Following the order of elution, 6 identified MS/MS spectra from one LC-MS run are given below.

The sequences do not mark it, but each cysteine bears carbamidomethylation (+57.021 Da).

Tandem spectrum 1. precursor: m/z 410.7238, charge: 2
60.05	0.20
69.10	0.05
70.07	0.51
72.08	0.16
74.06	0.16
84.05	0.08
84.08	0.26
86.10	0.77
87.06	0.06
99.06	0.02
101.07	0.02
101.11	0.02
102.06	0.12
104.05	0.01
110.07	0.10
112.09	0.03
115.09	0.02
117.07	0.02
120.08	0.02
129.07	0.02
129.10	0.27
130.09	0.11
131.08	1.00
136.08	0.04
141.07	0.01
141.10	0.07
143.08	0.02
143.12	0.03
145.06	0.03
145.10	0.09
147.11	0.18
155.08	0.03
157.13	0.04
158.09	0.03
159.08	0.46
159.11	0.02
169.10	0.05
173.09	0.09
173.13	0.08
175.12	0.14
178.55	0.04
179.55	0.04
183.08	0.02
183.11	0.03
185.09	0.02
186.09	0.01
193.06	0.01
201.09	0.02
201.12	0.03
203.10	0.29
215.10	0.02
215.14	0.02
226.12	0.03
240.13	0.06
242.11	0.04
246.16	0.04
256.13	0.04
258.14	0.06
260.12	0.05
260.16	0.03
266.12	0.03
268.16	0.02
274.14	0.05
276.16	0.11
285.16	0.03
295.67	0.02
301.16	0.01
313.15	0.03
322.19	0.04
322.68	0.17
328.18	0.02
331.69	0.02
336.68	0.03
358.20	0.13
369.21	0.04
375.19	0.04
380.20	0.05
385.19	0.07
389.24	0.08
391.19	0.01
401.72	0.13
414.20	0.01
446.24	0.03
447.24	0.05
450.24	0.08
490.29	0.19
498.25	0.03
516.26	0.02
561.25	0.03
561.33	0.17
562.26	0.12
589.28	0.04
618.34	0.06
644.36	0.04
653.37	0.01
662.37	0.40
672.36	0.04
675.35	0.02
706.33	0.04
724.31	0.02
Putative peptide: SATATLEK
Reliability: 0.99
Mods: none | Stretches of unproven order: S1-A2
Ion assignments: 60.05 -> a_1, 74.06 -> T immonium, 84.05 -> E-H2O immonium, 84.08 -> K-NH3 immonium, 86.10 -> L/I immonium, 101.11 -> K immonium, 102.06 -> E immonium, 129.10 -> y_1-H2O, 130.09 -> y_1-NH3, 131.08 -> a_2, 141.07 -> b_2-H2O, 145.10 -> internal-AT-CO, 147.11 -> y_1, 155.08 -> internal-AT-H2O, 159.08 -> b_2, 173.09 -> internal-AT, 215.14 -> internal-TL, 242.11 -> b_3-H2O, 256.13 -> internal-TAT-H2O, 258.14 -> y_2-H2O, 260.12 -> b_3, 274.14 -> internal-TAT, 276.16 -> y_2, 313.15 -> b_4-H2O, 322.68 -> y_6-H2O 2+, 331.69 -> y_6 2+, 358.20 -> y_7-H2O 2+, 389.24 -> y_3, 401.72 -> precursor-H2O 2+, 414.20 -> b_5-H2O, 490.29 -> y_4, 561.33 -> y_5, 644.36 -> y_6-H2O, 662.37 -> y_6

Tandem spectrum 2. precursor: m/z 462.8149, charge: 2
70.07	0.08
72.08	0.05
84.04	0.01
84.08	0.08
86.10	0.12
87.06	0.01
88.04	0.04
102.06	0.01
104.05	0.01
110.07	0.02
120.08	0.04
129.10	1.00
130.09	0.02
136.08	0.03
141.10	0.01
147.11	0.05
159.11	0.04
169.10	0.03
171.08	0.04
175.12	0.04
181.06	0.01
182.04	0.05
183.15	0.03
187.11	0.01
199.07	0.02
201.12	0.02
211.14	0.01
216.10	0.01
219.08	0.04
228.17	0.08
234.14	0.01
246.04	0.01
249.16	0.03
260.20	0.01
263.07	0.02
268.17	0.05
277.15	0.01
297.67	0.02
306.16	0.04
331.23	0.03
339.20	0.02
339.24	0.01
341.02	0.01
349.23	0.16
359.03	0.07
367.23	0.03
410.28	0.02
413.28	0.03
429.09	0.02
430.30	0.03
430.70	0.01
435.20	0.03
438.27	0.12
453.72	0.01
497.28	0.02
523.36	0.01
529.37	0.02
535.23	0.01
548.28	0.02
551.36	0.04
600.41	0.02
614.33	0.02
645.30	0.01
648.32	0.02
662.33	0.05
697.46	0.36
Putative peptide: VKPAVVAIK
Reliability: 0.99
Mods: none | Stretches of unproven order: none
Ion assignments: 70.07 -> P immonium, 72.08 -> V immonium, 84.08 -> K-NH3 immonium, 86.10 -> L/I immonium, 129.10 -> y_1-H2O, 130.09 -> y_1-NH3, 147.11 -> y_1, 211.14 -> b_2-NH3, 228.17 -> b_2, 260.20 -> y_2, 268.17 -> internal-PAV, 331.23 -> y_3, 349.23 -> y_7 2+, 367.23 -> internal-PAVV, 413.28 -> y_8 2+, 430.30 -> y_4, 438.27 -> internal-PAVVA, 529.37 -> y_5, 551.36 -> internal-PAVVAI, 600.41 -> y_6, 697.46 -> y_7

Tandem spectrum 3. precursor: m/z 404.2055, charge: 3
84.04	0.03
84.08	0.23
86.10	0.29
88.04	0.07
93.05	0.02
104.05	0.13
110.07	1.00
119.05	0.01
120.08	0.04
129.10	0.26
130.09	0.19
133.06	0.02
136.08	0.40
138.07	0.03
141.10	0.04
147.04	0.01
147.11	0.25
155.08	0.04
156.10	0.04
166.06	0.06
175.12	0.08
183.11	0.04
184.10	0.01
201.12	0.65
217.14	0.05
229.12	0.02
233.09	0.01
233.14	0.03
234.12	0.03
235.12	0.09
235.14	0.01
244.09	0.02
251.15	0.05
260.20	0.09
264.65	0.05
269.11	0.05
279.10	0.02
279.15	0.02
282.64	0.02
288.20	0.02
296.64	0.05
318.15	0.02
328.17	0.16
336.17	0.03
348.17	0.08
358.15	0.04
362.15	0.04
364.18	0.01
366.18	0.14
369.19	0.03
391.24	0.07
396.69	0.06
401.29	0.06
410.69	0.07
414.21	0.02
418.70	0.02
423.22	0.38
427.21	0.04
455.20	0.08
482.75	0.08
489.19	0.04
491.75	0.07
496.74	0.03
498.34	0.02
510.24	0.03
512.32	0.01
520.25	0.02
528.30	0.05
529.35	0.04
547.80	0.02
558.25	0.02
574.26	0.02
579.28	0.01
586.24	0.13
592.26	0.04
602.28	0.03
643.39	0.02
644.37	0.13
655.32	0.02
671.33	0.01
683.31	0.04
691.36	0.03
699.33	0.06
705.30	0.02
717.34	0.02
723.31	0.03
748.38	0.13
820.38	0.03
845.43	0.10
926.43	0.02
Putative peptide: DIHPGYHMIK
Reliability: 0.99
Mods: none | Protein: Large ribosomal subunit protein bL31 (rpmE, A0A3G8M482) | Stretches of unproven order: D1-I2
Ion assignments: 84.08 -> K-NH3 immonium, 86.10 -> L/I immonium, 88.04 -> a_1, 104.05 -> M immonium, 110.07 -> H immonium, 129.10 -> y_1-H2O, 130.09 -> y_1-NH3, 136.08 -> Y immonium, 147.11 -> y_1, 155.08 -> internal-PG, 201.12 -> a_2, 229.12 -> b_2, 235.12 -> internal-HP, 251.15 -> internal-IH, 260.20 -> y_2, 264.65 -> y_4 2+, 269.11 -> internal-HM, 318.15 -> internal-PGY, 328.17 -> y_8 3+, 348.17 -> b_3-H2O, 358.15 -> internal-GYH, 366.18 -> b_3, 391.24 -> y_3, 410.69 -> b_7 2+, 423.22 -> y_7 2+, 455.20 -> internal-HPGY, 489.19 -> internal-GYHM, 491.75 -> y_8 2+, 520.25 -> b_5, 528.30 -> y_4, 586.24 -> internal-PGYHM, 655.32 -> a_6, 683.31 -> b_6, 691.36 -> y_5, 699.33 -> internal-PGYHMI, 748.38 -> y_6, 820.38 -> b_7, 845.43 -> y_7

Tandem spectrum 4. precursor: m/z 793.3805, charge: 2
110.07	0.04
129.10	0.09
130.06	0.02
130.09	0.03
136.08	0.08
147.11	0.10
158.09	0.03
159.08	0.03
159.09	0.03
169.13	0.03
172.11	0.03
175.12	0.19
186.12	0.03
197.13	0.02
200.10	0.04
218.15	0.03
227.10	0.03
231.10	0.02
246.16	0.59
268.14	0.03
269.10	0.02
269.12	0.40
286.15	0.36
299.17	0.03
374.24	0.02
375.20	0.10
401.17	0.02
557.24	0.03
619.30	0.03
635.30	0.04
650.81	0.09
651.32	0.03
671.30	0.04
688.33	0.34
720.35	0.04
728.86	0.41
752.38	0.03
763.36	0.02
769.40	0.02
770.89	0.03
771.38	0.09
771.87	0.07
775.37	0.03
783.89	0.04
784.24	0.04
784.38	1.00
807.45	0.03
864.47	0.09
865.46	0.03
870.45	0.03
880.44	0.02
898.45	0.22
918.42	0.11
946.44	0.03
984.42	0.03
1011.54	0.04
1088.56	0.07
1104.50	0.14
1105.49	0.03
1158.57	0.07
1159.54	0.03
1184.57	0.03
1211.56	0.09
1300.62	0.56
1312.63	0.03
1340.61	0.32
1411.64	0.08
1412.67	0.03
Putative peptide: ERPVWTEPSEEAR
Reliability: 0.99
Mods: none | Stretches of unproven order: P3-V4, P8-E10
Ion assignments: 158.09 -> y_1-NH3, 159.09 -> W immonium, 169.13 -> internal-PV-CO, 175.12 -> y_1, 197.13 -> internal-PV, 227.10 -> internal-EP, 231.10 -> internal-TE, 246.16 -> y_2, 268.14 -> b_2-H2O, 269.12 -> b_2-NH3, 286.15 -> b_2, 375.20 -> y_3, 650.81 -> y_11 2+, 651.32 -> b_5-NH3, 671.30 -> y_6-NH3, 688.33 -> y_6, 720.35 -> y_12-NH3 2+, 728.86 -> y_12 2+, 752.38 -> b_6-NH3, 769.40 -> b_6, 784.38 -> precursor-H2O 2+, 870.45 -> a_7, 880.44 -> b_7-H2O, 898.45 -> b_7, 918.42 -> y_8, 1104.50 -> y_9, 1211.56 -> b_10, 1300.62 -> y_11, 1340.61 -> b_11, 1411.64 -> b_12

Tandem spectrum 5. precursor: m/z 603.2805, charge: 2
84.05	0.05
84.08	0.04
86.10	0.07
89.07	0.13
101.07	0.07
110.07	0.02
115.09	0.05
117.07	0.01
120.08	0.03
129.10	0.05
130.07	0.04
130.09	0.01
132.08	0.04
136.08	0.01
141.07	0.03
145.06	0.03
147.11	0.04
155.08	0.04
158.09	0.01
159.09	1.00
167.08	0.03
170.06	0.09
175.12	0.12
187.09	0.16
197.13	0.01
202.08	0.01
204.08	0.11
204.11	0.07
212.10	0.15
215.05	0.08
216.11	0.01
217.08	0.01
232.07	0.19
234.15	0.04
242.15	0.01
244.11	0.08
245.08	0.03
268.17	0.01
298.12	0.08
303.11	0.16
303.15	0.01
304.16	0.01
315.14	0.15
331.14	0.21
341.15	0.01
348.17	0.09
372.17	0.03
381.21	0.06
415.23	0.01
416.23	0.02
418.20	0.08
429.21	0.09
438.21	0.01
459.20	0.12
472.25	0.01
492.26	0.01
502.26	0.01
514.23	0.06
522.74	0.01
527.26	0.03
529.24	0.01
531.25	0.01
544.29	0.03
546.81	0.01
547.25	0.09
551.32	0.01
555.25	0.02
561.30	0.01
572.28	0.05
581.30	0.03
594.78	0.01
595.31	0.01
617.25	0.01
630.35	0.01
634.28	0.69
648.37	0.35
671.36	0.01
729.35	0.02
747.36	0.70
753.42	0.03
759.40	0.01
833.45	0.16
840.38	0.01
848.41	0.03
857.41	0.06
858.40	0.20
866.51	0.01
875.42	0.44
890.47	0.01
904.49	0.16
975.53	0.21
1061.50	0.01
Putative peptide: SGWQLSENER
Reliability: 0.99
Mods: none | Stretches of unproven order: S1-G2
Ion assignments: 84.05 -> E-H2O immonium, 86.10 -> L/I immonium, 101.07 -> Q immonium, 117.07 -> a_2, 145.06 -> b_2, 158.09 -> y_1-NH3, 159.09 -> W immonium, 175.12 -> y_1, 216.11 -> internal-GW-CO, 217.08 -> internal-SE, 242.15 -> internal-QL, 244.11 -> internal-GW, 303.15 -> a_3, 304.16 -> y_2, 315.14 -> internal-WQ, 331.14 -> b_3, 372.17 -> internal-GWQ, 418.20 -> y_3, 429.21 -> y_7-H2O 2+, 438.21 -> y_7 2+, 459.20 -> b_4, 522.74 -> y_8-NH3 2+, 529.24 -> y_4-H2O, 531.25 -> y_8 2+, 544.29 -> a_5, 547.25 -> y_4, 555.25 -> b_5-NH3, 572.28 -> b_5, 617.25 -> y_5-NH3, 634.28 -> y_5, 729.35 -> y_6-H2O, 747.36 -> y_6, 857.41 -> y_7-H2O, 858.40 -> y_7-NH3, 875.42 -> y_7, 1061.50 -> y_8

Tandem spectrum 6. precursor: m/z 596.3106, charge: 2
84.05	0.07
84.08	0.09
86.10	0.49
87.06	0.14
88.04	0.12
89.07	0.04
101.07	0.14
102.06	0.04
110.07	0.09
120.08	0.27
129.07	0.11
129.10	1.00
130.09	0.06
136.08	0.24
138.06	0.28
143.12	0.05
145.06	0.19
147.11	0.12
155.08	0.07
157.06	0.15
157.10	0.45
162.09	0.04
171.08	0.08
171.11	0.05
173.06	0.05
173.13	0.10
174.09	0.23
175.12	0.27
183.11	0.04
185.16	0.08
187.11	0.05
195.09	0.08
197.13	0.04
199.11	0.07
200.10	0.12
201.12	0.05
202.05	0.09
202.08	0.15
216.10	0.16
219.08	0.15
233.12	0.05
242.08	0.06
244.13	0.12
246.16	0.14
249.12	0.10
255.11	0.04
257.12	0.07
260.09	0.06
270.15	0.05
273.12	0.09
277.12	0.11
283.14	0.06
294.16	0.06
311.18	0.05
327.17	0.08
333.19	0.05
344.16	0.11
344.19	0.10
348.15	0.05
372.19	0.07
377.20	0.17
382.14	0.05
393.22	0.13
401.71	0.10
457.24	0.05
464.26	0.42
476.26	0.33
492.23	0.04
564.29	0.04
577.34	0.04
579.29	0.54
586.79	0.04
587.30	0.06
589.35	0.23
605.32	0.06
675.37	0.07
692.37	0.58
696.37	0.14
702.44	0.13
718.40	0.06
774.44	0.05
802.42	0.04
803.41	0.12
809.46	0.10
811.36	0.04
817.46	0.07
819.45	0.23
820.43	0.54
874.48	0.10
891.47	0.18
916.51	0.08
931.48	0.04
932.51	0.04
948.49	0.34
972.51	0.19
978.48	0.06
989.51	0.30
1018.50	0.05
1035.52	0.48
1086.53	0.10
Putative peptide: GVSGAQLDAFAR
Reliability: 0.99
Mods: none | Stretches of unproven order: G1-V2
Ion assignments: 84.05 -> Q-NH3 immonium, 86.10 -> L/I immonium, 88.04 -> D immonium, 101.07 -> Q immonium, 120.08 -> F immonium, 129.07 -> internal-GA, 129.10 -> a_2, 145.06 -> internal-SG, 157.10 -> b_2, 175.12 -> y_1, 187.11 -> internal-VS, 200.10 -> internal-AQ, 216.10 -> internal-SGA, 244.13 -> b_3, 246.16 -> y_2, 257.12 -> internal-GAQ, 283.14 -> b_4-H2O, 344.16 -> internal-SGAQ, 344.19 -> a_5, 372.19 -> b_5, 393.22 -> y_3, 401.71 -> y_7-H2O 2+, 464.26 -> y_4, 579.29 -> y_5, 692.37 -> y_6, 802.42 -> y_7-H2O, 803.41 -> y_7-NH3, 820.43 -> y_7, 891.47 -> y_8, 948.49 -> y_9, 1018.50 -> y_10-NH3, 1035.52 -> y_10
Probable co-eluting peptide: NSDGDLIVMAR, 2+, precursor 595.79. Ions: 202.08 -> b_2, 377.20 -> y_3, 476.26 -> y_4, 589.35 -> y_5, 702.44 -> y_6, 817.46 -> y_7, 874.48 -> y_8, 989.51 -> y_9

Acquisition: The analysed material came from Methylocystis hydrogenophila. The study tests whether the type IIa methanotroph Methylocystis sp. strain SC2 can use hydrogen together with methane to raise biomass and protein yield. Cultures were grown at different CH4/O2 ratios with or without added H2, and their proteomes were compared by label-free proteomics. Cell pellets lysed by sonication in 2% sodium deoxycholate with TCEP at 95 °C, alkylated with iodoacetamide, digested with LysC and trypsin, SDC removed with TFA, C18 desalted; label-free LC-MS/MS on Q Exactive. Recorded for this sample: strain: SC2; material: cells. Proteins were subjected to digestion with trypsin. The data come from Q Exactive.